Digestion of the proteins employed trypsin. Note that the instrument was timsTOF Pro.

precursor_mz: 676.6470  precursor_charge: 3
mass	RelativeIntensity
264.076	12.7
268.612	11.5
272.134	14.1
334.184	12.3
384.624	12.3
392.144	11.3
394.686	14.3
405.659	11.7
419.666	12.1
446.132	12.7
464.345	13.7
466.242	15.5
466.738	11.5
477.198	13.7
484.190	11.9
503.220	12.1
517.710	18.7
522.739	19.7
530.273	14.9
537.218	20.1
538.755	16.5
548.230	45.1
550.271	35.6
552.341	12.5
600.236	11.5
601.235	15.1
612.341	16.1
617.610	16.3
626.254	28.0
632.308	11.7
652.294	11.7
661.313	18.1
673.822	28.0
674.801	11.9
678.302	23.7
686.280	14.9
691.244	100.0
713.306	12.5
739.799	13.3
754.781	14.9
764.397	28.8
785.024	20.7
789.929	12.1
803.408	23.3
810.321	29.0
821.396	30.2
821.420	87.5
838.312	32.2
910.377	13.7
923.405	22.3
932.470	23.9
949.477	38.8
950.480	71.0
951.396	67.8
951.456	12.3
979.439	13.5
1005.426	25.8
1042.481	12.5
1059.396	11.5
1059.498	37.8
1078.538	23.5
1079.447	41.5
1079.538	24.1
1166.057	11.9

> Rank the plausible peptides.
1. RDSDGC(cam)FIQQGTLFNNR [99%]

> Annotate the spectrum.
691.24 [b6] | 821.42 [y7] | 951.40 [b8] | 1079.45 [b9] | 949.48 [y8] | 550.27 [y4] | 838.31 [b7] | 810.32 [a7] | 764.40 [y6] | 803.41 [y7-H2O] | 923.41 [a8] | 466.24 [y8-H2O++] | 530.27 [y9-H2O++] | 272.13 [b2] | 419.67 [b7++] | 466.74 [y8-NH3++]

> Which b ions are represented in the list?
b2, b6, b7, b8 and b9.